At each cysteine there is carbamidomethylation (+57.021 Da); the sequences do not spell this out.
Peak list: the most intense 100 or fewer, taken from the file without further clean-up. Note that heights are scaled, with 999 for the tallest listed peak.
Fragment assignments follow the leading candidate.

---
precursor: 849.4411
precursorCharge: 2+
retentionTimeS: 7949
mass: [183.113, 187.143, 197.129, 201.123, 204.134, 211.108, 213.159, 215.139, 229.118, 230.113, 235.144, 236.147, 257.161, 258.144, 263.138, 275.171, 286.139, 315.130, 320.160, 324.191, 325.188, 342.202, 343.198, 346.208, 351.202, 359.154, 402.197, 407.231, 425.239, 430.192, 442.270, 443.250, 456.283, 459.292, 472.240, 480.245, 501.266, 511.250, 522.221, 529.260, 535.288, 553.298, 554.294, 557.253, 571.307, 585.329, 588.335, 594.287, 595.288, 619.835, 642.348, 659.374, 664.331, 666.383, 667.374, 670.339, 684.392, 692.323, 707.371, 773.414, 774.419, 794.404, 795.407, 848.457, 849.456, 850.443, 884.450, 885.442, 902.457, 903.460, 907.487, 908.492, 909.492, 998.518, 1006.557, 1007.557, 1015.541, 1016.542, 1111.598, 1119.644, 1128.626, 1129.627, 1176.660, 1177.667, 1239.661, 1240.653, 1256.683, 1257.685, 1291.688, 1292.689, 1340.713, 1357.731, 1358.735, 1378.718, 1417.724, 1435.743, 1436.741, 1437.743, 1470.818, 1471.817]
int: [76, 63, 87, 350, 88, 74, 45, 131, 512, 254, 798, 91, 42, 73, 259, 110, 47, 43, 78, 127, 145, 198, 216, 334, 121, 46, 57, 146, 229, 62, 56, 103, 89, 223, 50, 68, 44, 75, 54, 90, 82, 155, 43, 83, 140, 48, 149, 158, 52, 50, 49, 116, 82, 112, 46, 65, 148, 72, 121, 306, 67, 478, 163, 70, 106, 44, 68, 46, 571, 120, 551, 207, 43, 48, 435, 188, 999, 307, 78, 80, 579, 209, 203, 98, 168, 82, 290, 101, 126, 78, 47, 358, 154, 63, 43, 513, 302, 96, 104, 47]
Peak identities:
- 204.134: y2
- 235.144: a2
- 236.147: a2 M+1
- 263.138: b2
- 286.139: internal DGL
- 320.160: b3
- 351.202: y3
- 359.154: internal VGSD
- 480.245: y4
- 522.221: b5
- 594.287: y5
- 595.288: y5 M+1
- 664.331: a7
- 692.323: b7
- 707.371: y6
- 794.404: y7
- 795.407: y7 M+1
- 907.487: y8
- 908.492: y8 M+1
- 909.492: y8 M+2
- 1006.557: y9
- 1007.557: y9 M+1
- 1119.644: y10
- 1176.660: y11
- 1177.667: y11 M+1
- 1291.688: y12
- 1292.689: y12 M+1
- 1378.718: y13
- 1417.724: y14-H2O
- 1435.743: y14
- 1436.741: y14 M+1
- 1437.743: y14 M+2
What it could be: {"YVGSDGLVISLNEFGK": 0.99}
Modified residues: none | Elemental formula: C77H120N18O25 | Calculated monoisotopic mass: 1696.8672 Da | Intensity explained: 36% | Backbone bonds with an ion: 13 of 15 | Source protein: Transketolase (tkt, O67642) | Position in protein: 646-661 | Organism: Aquifex aeolicus | Neutral mass: 1696.868 Da

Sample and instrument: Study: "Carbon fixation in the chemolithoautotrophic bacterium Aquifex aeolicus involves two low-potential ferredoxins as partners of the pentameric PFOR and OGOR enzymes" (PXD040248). This sample is of Aquifex aeolicus origin. Recorded for this sample: strain: VF5; material: cells; medium: SME mineral medium with thiosulfate under H2/CO2; time: late exponential phase; extract: total protein extract (5% SDS), S-Trap digestion. Proteolytic enzyme: trypsin. Setup: Q Exactive, HCD.